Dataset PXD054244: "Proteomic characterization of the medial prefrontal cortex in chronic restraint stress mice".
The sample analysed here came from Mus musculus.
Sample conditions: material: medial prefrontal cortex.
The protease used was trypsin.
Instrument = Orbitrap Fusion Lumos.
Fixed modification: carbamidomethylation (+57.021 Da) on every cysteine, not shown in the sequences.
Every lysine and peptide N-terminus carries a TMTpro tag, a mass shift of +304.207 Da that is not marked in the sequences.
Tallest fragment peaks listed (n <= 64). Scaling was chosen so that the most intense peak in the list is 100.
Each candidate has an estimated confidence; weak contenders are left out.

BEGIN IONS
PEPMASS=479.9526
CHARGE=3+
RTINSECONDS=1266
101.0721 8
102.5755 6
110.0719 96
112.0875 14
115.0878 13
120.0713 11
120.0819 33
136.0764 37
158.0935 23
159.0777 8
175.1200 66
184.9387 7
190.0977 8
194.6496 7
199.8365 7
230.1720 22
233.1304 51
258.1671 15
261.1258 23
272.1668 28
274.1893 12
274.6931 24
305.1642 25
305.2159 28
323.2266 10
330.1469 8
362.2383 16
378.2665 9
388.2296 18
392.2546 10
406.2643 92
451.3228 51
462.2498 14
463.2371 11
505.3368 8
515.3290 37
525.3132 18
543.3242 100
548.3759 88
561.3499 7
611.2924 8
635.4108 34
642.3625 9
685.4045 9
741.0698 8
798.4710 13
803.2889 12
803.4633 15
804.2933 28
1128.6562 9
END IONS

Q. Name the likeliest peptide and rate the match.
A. {"THPYSPK": 0.99}

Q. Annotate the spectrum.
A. {"110.0719": "immonium H", "136.0764": "immonium Y", "233.1304": "int. PY-CO", "261.1258": "int. PY", "272.1668": "b2²⁺", "274.6931": "y2²⁺", "305.2159": "intact tag", "378.2665": "a1", "406.2643": "b1", "451.3228": "y1", "515.3290": "a2", "525.3132": "b2-H2O", "543.3242": "b2", "548.3759": "y2", "635.4108": "y3", "798.4710": "y4"}

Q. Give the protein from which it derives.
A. Upstream stimulatory factor 1 (Usf1, Q61069), residues 182 to 188; the same sequence is also encoded elsewhere (other genes: 1).

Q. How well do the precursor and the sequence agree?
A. Calculated m/z 479.9497 implies an error of +6.0 ppm.